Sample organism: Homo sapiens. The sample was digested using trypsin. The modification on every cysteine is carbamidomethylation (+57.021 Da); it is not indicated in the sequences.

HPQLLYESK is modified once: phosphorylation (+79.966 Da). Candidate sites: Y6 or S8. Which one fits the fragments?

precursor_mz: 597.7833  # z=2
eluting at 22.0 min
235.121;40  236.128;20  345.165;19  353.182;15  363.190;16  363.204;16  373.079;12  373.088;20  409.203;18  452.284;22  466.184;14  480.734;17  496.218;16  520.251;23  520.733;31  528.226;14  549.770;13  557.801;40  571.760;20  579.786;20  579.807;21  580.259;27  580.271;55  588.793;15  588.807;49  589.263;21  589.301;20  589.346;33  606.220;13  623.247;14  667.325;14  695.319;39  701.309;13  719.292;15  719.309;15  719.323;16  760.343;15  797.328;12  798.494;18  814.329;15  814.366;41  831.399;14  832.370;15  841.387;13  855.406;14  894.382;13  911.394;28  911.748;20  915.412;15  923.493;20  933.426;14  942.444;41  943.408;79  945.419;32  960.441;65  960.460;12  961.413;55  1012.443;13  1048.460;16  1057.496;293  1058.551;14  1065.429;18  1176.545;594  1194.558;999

Y6 accounts for y3 at 363.190 and b7 at 961.413, which S8 cannot do. Result: site Y6, HPQLLY(+79.97)ESK.

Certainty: very strong, 99%
Fragment annotation: {"parent": 1194.558, "y8": 1057.496, "b7-H2O": 943.408, "y7": 960.441, "b7": 961.413, "b6-H2O": 814.366, "y7-H2O": 942.444, "b2": 235.121, "internal PQLLY(+79.97)": 695.319, "b5": 589.346, "y8-NH3²⁺": 520.733, "y8-H2O²⁺": 520.251, "parent-NH3²⁺": 589.263, "b3-H2O": 345.165, "y7²⁺": 480.734, "y3": 363.190, "b8": 1048.460, "y5": 719.309, "b6": 832.370, "a7": 933.426, "y4": 606.220}